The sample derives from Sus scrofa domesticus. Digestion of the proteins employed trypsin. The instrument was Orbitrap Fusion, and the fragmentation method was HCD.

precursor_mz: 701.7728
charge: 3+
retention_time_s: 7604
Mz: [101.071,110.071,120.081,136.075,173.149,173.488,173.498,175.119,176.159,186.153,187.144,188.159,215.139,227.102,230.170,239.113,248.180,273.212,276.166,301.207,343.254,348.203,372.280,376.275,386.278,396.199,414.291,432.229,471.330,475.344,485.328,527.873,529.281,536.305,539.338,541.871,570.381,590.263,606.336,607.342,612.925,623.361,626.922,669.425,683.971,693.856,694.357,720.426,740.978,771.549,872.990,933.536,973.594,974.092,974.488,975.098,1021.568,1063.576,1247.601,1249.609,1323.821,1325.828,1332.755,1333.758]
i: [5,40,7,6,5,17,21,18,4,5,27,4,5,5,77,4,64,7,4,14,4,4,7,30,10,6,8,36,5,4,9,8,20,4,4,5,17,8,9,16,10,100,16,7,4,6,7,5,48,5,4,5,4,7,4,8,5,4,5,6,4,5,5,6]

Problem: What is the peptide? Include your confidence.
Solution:
  [TMT6plex]-AIK[TMT6plex]PTLGLIDPLHTR [99%]

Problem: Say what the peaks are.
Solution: 623.361 = y5, 230.170 = intact tag, 740.978 = b10 2+, 110.071 = immonium H, 175.119 = y1, 570.381 = b7 2+, 626.922 = b8 2+, 301.207 = b1, 386.278 = b3 2+, 606.336 = y5-NH3, 485.328 = b5 2+, 414.291 = b2, 273.212 = a1, 396.199 = y3-NH3, 1333.758 = y12 isotope, 541.871 = b6 2+, 771.549 = b3, 1021.568 = y9, 1332.755 = y12, 348.203 = int(PLH), 276.166 = y2